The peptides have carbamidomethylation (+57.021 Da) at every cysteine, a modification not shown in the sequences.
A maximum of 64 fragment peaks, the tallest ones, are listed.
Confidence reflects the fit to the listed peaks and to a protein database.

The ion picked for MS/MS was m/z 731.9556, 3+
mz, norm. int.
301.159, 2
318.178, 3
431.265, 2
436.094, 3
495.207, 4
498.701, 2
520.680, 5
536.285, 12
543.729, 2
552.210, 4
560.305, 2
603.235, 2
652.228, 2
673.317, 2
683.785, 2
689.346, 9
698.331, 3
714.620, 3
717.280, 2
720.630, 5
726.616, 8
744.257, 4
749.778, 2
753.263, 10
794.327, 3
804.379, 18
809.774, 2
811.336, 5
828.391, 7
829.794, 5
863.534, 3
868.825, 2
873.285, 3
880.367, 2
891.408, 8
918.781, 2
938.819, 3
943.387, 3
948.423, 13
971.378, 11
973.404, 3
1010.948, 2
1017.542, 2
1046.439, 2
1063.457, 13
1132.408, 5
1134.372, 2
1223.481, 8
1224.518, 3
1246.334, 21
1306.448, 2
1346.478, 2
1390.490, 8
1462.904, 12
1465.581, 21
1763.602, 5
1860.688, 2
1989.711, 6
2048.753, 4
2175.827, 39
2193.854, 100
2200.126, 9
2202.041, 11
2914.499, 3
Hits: {"IHDGICDCCDGSDEEINGK": 0.99}
Mods: only the fixed ones
Formula: C84H132N26O37S3
Theoretical neutral mass: 2192.8409 Da
Precursor mass error: +1.9 ppm
Bonds covered: 12 of 18
Precursor neutral mass: 2192.845 Da
Peak identities: 318.178 -> y3; 431.265 -> y4; 436.094 -> internal CDC; 536.285 -> b5; 560.305 -> y5; 603.235 -> y11-H2O++; 652.228 -> b11++; 689.346 -> y6; 744.257 -> b13-H2O++; 749.778 -> y13++; 753.263 -> b13++; 804.379 -> y7; 811.336 -> b7; 829.794 -> y14++; 873.285 -> b15-H2O++; 891.408 -> y8; 948.423 -> y9; 971.378 -> b8; 1046.439 -> y10-NH3; 1063.457 -> y10; 1223.481 -> y11; 1390.490 -> b12; 1763.602 -> b15; 2193.854 -> p

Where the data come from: The sample under study is from Phytophthora nicotianae. Digestion enzyme: trypsin. Instrument used: timsTOF Pro.